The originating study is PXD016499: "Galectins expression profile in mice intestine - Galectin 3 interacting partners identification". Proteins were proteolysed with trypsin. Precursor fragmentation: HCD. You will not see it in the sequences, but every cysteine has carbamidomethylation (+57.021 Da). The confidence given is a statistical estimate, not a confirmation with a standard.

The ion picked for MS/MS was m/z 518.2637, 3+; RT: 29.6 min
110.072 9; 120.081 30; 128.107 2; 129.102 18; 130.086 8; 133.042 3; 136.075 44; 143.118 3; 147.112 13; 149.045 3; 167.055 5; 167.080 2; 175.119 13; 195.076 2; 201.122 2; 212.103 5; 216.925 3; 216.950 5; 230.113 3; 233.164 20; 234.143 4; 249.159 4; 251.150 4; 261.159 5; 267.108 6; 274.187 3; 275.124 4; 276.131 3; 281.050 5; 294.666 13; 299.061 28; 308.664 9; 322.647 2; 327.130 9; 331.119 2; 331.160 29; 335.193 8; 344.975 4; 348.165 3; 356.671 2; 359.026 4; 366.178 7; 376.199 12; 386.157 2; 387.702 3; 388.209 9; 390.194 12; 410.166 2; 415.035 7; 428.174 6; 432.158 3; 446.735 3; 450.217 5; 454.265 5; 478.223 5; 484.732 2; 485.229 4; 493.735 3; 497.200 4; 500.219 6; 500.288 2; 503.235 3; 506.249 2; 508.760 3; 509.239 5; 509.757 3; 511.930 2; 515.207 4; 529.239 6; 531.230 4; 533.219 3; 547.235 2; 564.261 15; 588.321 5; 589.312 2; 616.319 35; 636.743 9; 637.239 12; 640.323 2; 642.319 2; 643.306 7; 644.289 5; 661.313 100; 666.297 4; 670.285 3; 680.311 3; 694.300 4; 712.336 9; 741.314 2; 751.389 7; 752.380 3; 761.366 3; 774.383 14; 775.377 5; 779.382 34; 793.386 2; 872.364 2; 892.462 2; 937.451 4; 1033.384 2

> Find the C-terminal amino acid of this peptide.
Lysine [K].

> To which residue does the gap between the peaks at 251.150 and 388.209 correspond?
The match is histidine (H): gap 137.059, residue mass 137.059.

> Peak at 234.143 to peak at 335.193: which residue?
The interval measures 101.050 and matches threonine (T), residue mass 101.048.

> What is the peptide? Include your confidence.
LHHEVYLPNDTSK (99%)

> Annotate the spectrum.
110.072,immonium H
129.102,y1-H2O
130.086,y1-NH3
136.075,immonium Y
147.112,y1
212.103,internal PN
234.143,y2
251.150,b2
267.108,internal HE
275.124,internal HH
308.664,b5 2+
322.647,y6-NH3 2+
327.130,internal PND
331.160,y6 2+
335.193,y3
348.165,internal HEV-H2O
366.178,internal HEV
387.702,y7 2+
388.209,b3
390.194,b6 2+
428.174,internal PNDT
446.735,b7 2+
450.217,y4
503.235,internal HHEV
509.757,y9-H2O 2+
515.207,internal PNDTS
529.239,internal HEVY
547.235,y5-NH3
564.261,y5
588.321,a5
616.319,b5
643.306,y6-H2O
644.289,y6-NH3
661.313,y6
751.389,a6
761.366,b6-H2O
779.382,b6
892.462,b7

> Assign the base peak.
At m/z 661.313 the ion is y6, which denotes the last 6 residues (PNDTSK), charge 1+.

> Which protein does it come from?
Unconventional myosin-VIIb (Myo7b, Q99MZ6), residues 1796 to 1808.

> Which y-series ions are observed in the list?
y1, y2, y3, y4, y5, y6 and y7.

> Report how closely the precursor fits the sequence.
Expected m/z 518.2633; deviation +0.7 ppm.